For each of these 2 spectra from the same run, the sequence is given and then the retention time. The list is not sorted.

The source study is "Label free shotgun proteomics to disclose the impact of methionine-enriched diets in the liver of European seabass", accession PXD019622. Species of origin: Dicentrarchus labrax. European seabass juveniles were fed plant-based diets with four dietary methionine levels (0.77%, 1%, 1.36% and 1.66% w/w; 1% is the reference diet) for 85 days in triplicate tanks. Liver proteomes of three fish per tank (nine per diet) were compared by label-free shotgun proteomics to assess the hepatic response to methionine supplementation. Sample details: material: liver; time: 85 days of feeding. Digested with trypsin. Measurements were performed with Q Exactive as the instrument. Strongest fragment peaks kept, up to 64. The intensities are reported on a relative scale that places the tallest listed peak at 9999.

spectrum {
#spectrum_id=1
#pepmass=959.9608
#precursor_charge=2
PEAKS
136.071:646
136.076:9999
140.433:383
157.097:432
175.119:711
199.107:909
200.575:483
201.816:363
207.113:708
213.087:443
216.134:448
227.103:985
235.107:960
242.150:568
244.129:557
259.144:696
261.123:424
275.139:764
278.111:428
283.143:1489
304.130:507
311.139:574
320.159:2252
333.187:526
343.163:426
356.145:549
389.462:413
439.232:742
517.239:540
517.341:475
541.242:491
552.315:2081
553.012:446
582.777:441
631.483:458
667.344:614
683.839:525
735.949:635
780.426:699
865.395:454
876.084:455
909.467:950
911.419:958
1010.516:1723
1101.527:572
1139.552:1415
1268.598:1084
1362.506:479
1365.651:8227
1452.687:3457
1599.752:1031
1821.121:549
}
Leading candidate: GVYFSPEETELDLTYR
Estimated probability: 99%
Runners-up: n/a
Peak annotations:
136.076 → imm. Y
157.097 → b_2
175.119 → y_1
199.107 → internal-PE-CO
207.113 → internal-FS-CO
227.103 → internal-PE
235.107 → internal-FS
283.143 → internal-YF-CO
311.139 → internal-YF
320.159 → b_3
356.145 → internal-PEE
439.232 → y_3
552.315 → y_4
667.344 → y_5
780.426 → y_6
909.467 → y_7
1010.516 → y_8
1139.552 → y_9
1268.598 → y_10
1365.651 → y_11
1452.687 → y_12
1599.752 → y_13
RT (min): 116.3

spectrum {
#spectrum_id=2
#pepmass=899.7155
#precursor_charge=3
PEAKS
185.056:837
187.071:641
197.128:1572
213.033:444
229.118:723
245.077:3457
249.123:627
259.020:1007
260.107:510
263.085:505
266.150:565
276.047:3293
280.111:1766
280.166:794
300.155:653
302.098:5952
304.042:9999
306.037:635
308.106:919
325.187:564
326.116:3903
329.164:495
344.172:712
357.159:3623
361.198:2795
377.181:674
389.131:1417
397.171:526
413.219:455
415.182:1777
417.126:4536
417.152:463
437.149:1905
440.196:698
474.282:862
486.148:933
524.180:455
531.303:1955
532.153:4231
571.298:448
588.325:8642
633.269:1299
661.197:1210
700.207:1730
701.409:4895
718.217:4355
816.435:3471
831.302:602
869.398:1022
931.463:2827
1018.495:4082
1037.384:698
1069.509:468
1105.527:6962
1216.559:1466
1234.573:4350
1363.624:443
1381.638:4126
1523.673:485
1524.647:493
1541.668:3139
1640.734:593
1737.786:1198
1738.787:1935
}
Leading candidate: C[+39.9949]C[+57.0215]LDEGLEPVC[+57.0215]FESSDDIGGLWR
Estimated probability: 90%
Runners-up: n/a
Peak annotations:
187.071 → internal-EG
197.128 → internal-PV
229.118 → internal-LD
245.077 → internal-DE
260.107 → internal-VC[+57.0215]
276.047 → a_2
280.111 → internal-C[+57.0215]F-CO
300.155 → internal-EGL
302.098 → internal-DEG
304.042 → b_2
308.106 → internal-C[+57.0215]F
344.172 → y_2-NH3
357.159 → internal-PVC[+57.0215]
361.198 → y_2
389.131 → a_3
415.182 → internal-LDEG
417.126 → b_3
437.149 → internal-C[+57.0215]FE
474.282 → y_3
524.180 → internal-C[+57.0215]FES
531.303 → y_4
532.153 → b_4
571.298 → y_5-NH3
588.325 → y_5
633.269 → internal-PVC[+57.0215]FE
661.197 → b_5
700.207 → b_6-H2O
701.409 → y_6
718.217 → b_6
816.435 → y_7
831.302 → b_7
869.398 → y_15++
931.463 → y_8
1018.495 → y_9
1105.527 → y_10
1216.559 → y_11-H2O
1234.573 → y_11
1363.624 → y_12-H2O
1381.638 → y_12
1524.647 → y_13-NH3
1541.668 → y_13
1640.734 → y_14
1737.786 → y_15
1738.787 → y_15 M+1
RT (min): 149.9